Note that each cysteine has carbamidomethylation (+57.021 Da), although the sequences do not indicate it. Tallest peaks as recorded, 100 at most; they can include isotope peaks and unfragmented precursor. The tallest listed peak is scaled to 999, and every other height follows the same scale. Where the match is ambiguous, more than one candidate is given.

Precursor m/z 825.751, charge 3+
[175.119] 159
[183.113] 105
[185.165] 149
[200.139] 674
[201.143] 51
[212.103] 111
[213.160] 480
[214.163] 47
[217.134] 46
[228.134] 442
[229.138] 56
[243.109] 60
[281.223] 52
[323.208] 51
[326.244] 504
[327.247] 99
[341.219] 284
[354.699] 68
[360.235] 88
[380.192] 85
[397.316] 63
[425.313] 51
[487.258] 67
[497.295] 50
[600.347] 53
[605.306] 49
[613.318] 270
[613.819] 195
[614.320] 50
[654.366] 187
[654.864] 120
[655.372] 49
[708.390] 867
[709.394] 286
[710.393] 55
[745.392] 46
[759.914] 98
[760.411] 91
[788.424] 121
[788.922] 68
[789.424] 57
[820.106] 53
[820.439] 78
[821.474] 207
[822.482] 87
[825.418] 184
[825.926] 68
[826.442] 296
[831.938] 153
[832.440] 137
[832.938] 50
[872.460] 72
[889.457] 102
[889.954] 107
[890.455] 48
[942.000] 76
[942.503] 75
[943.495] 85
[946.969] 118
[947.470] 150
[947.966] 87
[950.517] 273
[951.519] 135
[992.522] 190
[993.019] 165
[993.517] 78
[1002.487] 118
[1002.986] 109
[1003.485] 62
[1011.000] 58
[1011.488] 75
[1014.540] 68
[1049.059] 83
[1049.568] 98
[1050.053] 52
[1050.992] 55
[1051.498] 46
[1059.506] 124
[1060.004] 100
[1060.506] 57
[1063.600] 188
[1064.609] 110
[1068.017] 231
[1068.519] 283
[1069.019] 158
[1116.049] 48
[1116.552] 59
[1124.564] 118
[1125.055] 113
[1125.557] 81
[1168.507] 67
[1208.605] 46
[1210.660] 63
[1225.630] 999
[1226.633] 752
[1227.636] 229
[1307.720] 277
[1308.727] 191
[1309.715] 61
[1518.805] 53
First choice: NLLNQDDSGPNPFLEIPNHGKR - 99%
Modified residues: none
Molecular formula: C107H167N33O35
Explained intensity: 56%
Backbone bonds with an ion: 17 of 21
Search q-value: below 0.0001
Protein match: Formyl-CoA transferase (FRAAL3596, Q0RJS2)
Protein positions: 57-78
Taxon: Frankia alni
Peak assignments: 708.390 = y6, 200.139 = a2, 228.134 = b2, 709.394 = y6 isotope, 341.219 = b3, 1068.519 = y19^2 isotope, 1307.720 = y11, 950.517 = y8, 1068.017 = y19^2, 821.474 = y7, 1308.727 = y11 isotope, 1063.600 = y9, 654.366 = y11^2, 175.119 = y1, 1069.019 = y19^2 2nd isotope, 831.938 = y15^2, 947.470 = y17^2 isotope, 832.440 = y15^2 isotope, 951.519 = y8 isotope, 1059.506 = y19-NH3^2, 788.424 = y14^2, 654.864 = y11^2 isotope, 1124.564 = y20^2, 946.969 = y17^2, 1002.487 = y18-NH3^2, 212.103 = internal-PN, 1064.609 = y9 isotope, 1002.986 = y18-NH3^2 isotope, 889.954 = y16^2 isotope, 889.457 = y16^2, 1060.004 = y19-NH3^2 isotope, 759.914 = y13^2, 760.411 = y13^2 isotope, 360.235 = y3, 822.482 = y7 isotope, 947.966 = y17^2 2nd isotope, 354.699 = y6^2, 788.922 = y14^2 isotope, 487.258 = internal-PFLE, 1210.660 = y10, 1003.485 = y18-NH3^2 2nd isotope, 243.109 = internal-NQ, 1116.552 = y20-NH3^2 isotope, 1011.000 = y18^2, 1060.506 = y19-NH3^2 2nd isotope, 789.424 = y14^2 2nd isotope, 229.138 = b2 isotope, 710.393 = y6 2nd isotope, 1518.805 = y13, 323.208 = b3-H2O, 201.143 = a2 isotope, 497.295 = y4, 832.938 = y15^2 2nd isotope, 655.372 = y11^2 2nd isotope, 1116.049 = y20-NH3^2, 890.455 = y16^2 2nd isotope
Looks chimeric with: VLLVPNAANNAEVVAR (2+), giving 213.160 = b2, 326.244 = b3, 425.313 = b4, 872.460 = y8, 943.495 = y9, 1225.630 = y12

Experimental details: Species: Frankia alni ACN14a. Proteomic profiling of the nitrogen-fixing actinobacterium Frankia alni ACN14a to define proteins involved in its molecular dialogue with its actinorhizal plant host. Sample details: strain: ACN14a. Digested with trypsin. Data acquired on Q Exactive.